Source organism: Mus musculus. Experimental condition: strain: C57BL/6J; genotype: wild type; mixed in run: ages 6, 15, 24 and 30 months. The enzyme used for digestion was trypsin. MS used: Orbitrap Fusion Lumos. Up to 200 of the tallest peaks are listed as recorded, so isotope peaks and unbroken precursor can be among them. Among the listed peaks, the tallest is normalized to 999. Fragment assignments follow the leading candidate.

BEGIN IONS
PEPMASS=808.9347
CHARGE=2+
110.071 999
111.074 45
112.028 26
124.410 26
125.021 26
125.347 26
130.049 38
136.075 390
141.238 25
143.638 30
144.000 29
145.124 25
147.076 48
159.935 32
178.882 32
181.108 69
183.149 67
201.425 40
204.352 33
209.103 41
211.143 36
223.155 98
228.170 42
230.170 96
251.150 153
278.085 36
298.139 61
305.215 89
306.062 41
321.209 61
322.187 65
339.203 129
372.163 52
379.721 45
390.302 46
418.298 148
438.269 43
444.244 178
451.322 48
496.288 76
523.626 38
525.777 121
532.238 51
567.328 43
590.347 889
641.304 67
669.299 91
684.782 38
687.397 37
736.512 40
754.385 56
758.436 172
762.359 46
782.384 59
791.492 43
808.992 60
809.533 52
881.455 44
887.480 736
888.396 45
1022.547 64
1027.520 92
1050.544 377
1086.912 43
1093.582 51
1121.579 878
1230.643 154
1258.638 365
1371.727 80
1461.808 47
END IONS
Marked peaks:
110.071,H immonium
111.074,H immonium+i
136.075,Y immonium
147.076,y1
181.108,int. AH-28
209.103,int. AH
223.155,int. HL-28
251.150,int. HL
298.139,int. PAE
305.215,intact tag
322.187,int. AHL
390.302,a1
418.298,b1
496.288,y4
532.238,int. PAEYA
567.328,y5
590.347,b3
669.299,int. PAEYAH
687.397,b4
758.436,b5
887.480,b6
1022.547,a7
1027.520,y9
1050.544,b7
1093.582,a8
1121.579,b8
1230.643,a9
1258.638,b9
1371.727,b10
Candidate: [TMTpro]-LGDPAEYAHLVQ - very strong, 99%
Mods: a TMTpro tag on the N-terminus
Calculated monoisotopic mass: 1615.8531 Da
Precursor mass error: +1.1 ppm
Share of listed intensity explained: 76%
Bond coverage: 10 of 11
Organism: Mus musculus
Peptide ends: one end was not made by the enzyme
Order taken from the database: G2-D3